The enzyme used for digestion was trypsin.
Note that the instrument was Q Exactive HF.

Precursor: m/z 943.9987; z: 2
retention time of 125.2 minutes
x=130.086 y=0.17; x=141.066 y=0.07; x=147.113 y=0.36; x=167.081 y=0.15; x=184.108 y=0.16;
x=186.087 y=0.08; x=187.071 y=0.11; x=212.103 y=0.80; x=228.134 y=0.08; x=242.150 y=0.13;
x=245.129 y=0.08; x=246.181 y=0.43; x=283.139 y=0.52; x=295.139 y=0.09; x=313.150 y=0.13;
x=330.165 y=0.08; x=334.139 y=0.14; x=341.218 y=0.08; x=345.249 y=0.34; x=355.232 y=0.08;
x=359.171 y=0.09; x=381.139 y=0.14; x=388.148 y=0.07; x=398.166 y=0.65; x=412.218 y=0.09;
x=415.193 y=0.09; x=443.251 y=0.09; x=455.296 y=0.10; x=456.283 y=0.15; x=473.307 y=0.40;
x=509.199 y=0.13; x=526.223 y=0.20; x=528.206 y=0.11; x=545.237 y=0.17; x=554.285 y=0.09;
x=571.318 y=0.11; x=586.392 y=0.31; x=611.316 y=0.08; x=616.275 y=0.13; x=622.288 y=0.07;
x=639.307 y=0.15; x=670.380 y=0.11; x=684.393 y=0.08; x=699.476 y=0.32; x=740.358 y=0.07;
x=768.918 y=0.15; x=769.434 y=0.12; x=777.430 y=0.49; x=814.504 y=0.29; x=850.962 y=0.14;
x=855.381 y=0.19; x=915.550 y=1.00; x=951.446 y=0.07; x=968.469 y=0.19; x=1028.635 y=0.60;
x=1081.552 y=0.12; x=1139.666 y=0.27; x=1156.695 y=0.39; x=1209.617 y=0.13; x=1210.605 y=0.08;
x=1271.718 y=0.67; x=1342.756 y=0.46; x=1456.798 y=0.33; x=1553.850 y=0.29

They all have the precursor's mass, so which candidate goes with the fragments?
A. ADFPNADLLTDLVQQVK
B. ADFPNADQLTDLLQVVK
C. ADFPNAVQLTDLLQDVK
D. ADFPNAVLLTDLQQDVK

The answer is B. Matched b and y ions by option: 13 for A, 20 for B, 12 for C and 12 for D.

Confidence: 0.99
Ions assigned: 915.550 is y8; 212.103 is PN internal; 1271.718 is y11; 398.166 is PNAD internal; 1028.635 is y9; 283.139 is PNA internal; 777.430 is y14^2+; 1342.756 is y12; 246.181 is y2; 473.307 is y4; 1156.695 is y10; 147.113 is y1; 345.249 is y3; 1456.798 is y13; 699.476 is y6; 586.392 is y5; 1553.850 is y14; 814.504 is y7; 1139.666 is y10-17; 526.223 is PNADQ internal; 130.086 is y1-17; 545.237 is b5; 184.108 is PN-28 internal; 639.307 is PNADQL internal; 456.283 is y4-17; 768.918 is y14-17^2+; 334.139 is b3; 850.962 is y15^2+; 242.150 is QL internal; 616.275 is b6; 528.206 is b5-17; 187.071 is b2; 455.296 is y4-18; 359.171 is FPN internal; 443.251 is LTDL internal; 330.165 is LTD internal; 186.087 is NA internal; 341.218 is LQV internal; 228.134 is QV internal; 245.129 is FP internal; 355.232 is LLQ internal